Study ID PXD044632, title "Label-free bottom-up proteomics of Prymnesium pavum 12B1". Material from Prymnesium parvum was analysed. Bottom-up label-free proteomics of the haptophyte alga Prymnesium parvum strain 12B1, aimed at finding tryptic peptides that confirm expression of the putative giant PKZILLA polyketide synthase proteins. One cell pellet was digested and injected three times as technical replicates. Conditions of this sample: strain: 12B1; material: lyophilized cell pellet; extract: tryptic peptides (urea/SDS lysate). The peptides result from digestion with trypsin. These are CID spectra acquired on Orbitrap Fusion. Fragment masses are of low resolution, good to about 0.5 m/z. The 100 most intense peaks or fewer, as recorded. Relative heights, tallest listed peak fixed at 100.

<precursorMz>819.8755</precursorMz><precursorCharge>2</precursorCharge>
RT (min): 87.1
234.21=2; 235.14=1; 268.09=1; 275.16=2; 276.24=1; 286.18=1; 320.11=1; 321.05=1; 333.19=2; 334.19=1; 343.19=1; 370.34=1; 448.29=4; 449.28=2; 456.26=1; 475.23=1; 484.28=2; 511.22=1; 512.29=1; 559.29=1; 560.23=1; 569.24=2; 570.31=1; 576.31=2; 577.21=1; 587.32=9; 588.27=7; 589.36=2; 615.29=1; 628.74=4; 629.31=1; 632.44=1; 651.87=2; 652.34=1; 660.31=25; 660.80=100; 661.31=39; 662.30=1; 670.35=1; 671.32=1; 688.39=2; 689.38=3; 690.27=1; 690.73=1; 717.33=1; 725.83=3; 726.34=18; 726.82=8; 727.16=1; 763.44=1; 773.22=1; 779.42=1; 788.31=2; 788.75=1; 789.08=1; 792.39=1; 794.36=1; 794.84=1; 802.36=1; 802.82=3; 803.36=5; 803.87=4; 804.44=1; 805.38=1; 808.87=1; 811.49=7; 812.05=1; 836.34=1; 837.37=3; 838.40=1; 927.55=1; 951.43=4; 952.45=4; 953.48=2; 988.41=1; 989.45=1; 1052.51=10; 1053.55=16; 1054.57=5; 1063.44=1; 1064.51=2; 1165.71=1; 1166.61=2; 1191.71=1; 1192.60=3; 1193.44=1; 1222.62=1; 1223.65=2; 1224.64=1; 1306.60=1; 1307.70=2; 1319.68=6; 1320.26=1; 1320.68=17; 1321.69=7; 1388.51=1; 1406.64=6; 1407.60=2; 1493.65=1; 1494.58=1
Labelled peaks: y12++ (660.80), y13++ (726.34), y9 (1052.51), b6 (587.32), y12 (1319.68), b8 (803.36), y8 (951.43), y4 (448.29), y6 (689.38), y5 (576.31), b7 (688.39), y6 iso1 (690.27)
Rank 1: GMMPGITDM(+15.99)LQDVSK (confidence 0.99)
PTMs: oxidation on M9; Chemical formula: C67H115N17O24S3; Theoretical neutral mass: 1637.7463 Da; Precursor mass error: -6.0 ppm; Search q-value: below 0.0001; Organism: Prymnesium parvum; Stretches of unproven order: G1-M2, P4-I6, D12-K15